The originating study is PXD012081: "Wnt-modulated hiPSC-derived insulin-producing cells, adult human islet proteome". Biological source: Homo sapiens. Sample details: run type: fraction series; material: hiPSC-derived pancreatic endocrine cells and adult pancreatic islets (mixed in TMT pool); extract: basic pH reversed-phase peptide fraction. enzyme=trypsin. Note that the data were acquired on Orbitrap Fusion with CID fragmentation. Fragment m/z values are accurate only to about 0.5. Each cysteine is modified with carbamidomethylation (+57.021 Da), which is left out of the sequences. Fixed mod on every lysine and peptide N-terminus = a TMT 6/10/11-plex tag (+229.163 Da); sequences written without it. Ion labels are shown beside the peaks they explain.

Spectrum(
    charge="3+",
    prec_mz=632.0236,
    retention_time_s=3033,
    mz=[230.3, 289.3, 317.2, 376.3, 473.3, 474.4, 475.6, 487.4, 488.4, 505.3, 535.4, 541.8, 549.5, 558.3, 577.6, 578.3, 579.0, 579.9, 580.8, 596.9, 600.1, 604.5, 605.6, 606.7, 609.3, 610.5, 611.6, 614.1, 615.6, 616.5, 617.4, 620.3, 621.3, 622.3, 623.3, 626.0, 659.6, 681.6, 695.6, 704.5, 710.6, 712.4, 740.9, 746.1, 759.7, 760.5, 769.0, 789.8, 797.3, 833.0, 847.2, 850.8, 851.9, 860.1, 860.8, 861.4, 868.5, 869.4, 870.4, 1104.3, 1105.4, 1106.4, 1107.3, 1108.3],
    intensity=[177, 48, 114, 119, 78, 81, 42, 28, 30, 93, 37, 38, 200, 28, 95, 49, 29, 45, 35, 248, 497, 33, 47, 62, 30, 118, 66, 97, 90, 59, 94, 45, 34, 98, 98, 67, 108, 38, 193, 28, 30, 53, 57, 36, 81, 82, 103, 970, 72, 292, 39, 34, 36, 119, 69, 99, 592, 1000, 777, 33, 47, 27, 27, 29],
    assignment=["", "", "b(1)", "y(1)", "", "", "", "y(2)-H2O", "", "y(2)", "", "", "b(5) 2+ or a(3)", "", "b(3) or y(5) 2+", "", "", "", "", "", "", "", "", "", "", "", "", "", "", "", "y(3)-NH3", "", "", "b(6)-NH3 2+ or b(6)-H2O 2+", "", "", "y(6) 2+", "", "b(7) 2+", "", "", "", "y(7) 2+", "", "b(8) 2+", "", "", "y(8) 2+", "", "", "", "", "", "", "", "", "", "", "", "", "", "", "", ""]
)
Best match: SPYYKYEEK
Reliability: 99%
Modifications: only the fixed ones
Elemental formula: C81[13C]12H139N14[15N]3O24
Matched intensity: 27%
Bonds covered: 5 of 8
Protein's organism: Homo sapiens
Observed mass: 1893.049 Da